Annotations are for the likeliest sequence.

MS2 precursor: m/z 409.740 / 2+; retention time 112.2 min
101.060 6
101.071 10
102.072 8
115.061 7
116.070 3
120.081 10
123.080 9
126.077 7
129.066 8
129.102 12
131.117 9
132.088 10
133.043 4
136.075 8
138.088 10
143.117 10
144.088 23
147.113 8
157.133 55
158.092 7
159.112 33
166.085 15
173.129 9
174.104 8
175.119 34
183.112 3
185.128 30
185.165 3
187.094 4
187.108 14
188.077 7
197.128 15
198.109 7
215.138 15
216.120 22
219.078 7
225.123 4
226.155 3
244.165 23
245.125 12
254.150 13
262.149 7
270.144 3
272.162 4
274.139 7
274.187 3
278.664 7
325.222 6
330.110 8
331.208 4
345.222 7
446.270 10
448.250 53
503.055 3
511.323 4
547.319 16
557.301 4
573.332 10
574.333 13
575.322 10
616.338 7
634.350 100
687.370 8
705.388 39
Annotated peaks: 175.119 -> y_1+ +R; 262.149 -> y_2+ +S; 448.250 -> y_4+ +SV; 547.319 -> y_5+ +V; 634.350 -> y_6+ +S; 705.388 -> y_7+ +A; 185.128 -> b_2+ +LA; 272.162 -> b_3+ +S; 158.092 -> y_1-NH3+; 245.125 -> y_2-NH3+; 616.338 -> y_6-H2O+; 254.150 -> b_3-H2O+; 157.133 -> a_2+; 244.165 -> a_3+; 159.112 -> internal SV-CO; 187.108 -> internal SV; 274.139 -> internal SVS
Leading candidate: LASVSVSR [99%]
PTMs: none
Formula: C34H63N11O12
Cleavages seen: 6 of 7
Organism: Homo sapiens
Residues whose order the peaks leave open: S5-V6

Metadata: The study's record names Mycobacterium tuberculosis and Homo sapiens. Recorded for this sample: extract: FASP tryptic digest. Proteins were digested with trypsin. Instrument = Q Exactive; fragmentation = HCD.